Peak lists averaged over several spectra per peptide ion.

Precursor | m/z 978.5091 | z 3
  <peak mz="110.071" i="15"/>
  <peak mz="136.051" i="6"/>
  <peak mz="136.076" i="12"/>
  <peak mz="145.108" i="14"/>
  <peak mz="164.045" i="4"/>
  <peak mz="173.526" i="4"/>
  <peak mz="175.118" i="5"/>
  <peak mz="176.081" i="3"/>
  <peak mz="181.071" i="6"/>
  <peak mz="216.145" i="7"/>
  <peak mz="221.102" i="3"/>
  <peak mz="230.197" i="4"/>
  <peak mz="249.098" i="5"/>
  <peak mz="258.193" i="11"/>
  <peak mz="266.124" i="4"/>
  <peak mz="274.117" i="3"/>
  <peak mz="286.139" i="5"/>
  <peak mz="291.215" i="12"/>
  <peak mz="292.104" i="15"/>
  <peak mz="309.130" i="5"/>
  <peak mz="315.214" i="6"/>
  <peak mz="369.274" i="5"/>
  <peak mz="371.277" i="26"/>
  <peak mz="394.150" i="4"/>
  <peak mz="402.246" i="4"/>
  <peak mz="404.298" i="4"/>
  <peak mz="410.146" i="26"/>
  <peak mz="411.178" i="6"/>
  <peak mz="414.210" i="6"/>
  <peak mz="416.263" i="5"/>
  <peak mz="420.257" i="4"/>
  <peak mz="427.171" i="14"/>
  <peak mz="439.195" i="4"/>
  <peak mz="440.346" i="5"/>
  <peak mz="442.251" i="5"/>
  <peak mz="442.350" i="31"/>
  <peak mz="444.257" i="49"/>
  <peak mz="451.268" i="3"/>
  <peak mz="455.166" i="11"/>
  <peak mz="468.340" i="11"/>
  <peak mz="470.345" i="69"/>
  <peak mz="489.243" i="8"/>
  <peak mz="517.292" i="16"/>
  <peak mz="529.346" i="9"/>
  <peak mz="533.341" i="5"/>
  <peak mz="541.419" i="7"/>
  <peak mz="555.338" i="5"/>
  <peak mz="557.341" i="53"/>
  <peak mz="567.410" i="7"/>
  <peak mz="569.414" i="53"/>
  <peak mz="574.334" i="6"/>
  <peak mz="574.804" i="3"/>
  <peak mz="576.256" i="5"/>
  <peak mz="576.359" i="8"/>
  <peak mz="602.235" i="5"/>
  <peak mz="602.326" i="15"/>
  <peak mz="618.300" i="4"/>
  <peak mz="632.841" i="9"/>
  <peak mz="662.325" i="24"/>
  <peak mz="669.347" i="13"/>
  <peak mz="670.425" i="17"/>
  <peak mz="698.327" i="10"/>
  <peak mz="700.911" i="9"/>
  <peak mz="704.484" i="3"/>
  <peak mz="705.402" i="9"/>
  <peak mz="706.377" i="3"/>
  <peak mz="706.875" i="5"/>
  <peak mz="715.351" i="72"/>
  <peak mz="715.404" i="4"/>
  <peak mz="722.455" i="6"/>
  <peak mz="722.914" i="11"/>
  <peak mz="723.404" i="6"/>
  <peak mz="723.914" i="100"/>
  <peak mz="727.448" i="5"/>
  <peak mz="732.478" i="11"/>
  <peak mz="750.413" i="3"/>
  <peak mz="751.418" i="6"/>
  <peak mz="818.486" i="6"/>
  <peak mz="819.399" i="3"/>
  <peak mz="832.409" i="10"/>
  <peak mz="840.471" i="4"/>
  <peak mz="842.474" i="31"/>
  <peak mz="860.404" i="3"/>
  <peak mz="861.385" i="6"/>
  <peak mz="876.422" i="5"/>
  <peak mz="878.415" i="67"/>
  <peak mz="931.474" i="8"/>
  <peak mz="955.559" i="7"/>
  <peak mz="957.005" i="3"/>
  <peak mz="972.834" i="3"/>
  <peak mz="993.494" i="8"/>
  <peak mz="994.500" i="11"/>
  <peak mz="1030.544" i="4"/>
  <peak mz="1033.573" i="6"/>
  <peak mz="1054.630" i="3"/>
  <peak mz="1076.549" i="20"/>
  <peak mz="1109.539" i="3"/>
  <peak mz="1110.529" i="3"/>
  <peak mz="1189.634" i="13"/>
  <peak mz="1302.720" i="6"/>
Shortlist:
1. (itraq4)-AVELLGDIVQNC(cam)SLEDSQIEK(itraq4)ER (prob. 0.99)
Mods: an iTRAQ 4-plex tag on the N-terminus, carbamidomethylation on C12 and an iTRAQ 4-plex tag on K21
Calculated monoisotopic mass: 2932.5055 Da
Matched intensity: 23%
Explained peaks: {"145.108": "intact tag", "175.118": "y1", "216.145": "b1", "286.139": "LGD internal", "315.214": "b2", "416.263": "a3", "444.257": "b3", "517.292": "y7++", "529.346": "a4", "557.341": "b4", "574.804": "y8++", "576.359": "y3", "670.425": "b5", "705.402": "y4", "727.448": "b6", "818.486": "y5", "819.399": "y12++", "842.474": "b7", "876.422": "y13++", "955.559": "b8", "972.834": "parent-NH3+++", "1033.573": "y7", "1054.630": "b9"}

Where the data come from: Biological source: Plasmodium falciparum. Fragmentation | HCD.